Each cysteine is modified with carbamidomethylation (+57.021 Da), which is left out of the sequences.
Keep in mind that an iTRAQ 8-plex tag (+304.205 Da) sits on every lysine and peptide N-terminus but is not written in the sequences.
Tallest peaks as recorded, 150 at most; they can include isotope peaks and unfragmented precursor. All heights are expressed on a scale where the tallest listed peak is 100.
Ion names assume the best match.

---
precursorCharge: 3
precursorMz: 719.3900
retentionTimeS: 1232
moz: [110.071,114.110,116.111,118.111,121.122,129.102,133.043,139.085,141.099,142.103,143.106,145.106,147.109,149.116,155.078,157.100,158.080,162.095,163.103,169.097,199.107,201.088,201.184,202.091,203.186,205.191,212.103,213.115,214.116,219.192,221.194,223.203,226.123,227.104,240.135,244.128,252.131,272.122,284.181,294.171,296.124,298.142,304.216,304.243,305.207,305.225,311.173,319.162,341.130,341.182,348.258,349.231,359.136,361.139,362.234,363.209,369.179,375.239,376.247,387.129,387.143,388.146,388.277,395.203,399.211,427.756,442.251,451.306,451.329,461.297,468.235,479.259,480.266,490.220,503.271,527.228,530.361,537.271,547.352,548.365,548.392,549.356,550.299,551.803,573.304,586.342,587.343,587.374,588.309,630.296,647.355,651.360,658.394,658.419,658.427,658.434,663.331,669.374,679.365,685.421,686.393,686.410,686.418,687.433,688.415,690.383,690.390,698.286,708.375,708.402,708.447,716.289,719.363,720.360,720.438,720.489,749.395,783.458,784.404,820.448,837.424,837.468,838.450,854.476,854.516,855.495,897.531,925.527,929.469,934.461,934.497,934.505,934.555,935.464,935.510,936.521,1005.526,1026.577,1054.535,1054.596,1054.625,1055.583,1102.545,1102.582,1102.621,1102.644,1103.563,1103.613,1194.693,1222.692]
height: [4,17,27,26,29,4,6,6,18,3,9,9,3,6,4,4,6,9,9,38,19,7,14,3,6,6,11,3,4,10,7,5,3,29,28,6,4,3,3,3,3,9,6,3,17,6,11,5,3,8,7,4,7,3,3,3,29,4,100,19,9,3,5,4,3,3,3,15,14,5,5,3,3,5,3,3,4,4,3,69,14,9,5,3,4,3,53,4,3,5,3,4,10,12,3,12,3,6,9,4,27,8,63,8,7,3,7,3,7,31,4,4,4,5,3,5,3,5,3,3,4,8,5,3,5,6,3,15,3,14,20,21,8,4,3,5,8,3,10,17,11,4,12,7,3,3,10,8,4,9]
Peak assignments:
| m/z | ion |
|---|---|
| 548.365 | y2 |
| 708.402 | y3 |
| 837.424 | y4 |
| 934.497 | y5 |
| 1005.526 | y6 |
| 503.271 | y6^2+ |
| 1102.582 | y7 |
| 551.803 | y7^2+ |
| 376.247 | b1 |
| 587.343 | b3 |
| 686.410 | b4 |
| 783.458 | b5 |
| 854.516 | b6 |
| 925.527 | b7 |
| 1054.596 | b8 |
| 1222.692 | b10 |
| 530.361 | y2-18 |
| 690.390 | y3-18 |
| 669.374 | b4-17 |
| 837.468 | b6-17 |
| 348.258 | a1 |
| 658.419 | a4 |
| 1026.577 | a8 |
| 240.135 | internal PAA |
| 272.122 | internal AAE |
| 387.129 | internal PEC |
| 479.259 | internal PNVPA |
| 550.299 | internal PNVPAA |
| 133.043 | immonium C(cam) |
| 114.110 | reporter |
| 116.111 | reporter |
| 118.111 | reporter |
| 121.122 | reporter |
Candidate sequences:
#1 APNVPAAEPAPECPK (confidence 0.99)
Modified residues: only the fixed ones; Mass error: -3.5 ppm; Share of listed intensity explained: 40%; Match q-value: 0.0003; Protein: Adenylate kinase 2, mitochondrial (AK2, A0ABI8AP21); Taxon: Felis catus; Observed mass: 2155.148 Da; Residues whose order the peaks leave open: P2-N3, P14-K15

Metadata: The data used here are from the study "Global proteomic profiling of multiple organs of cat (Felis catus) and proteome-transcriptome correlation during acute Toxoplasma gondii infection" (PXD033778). Biological source: Felis catus. Experimental condition: time: 7 days post-infection. Digestion: trypsin. The mass spectrometer used for acquisition was TripleTOF 5600.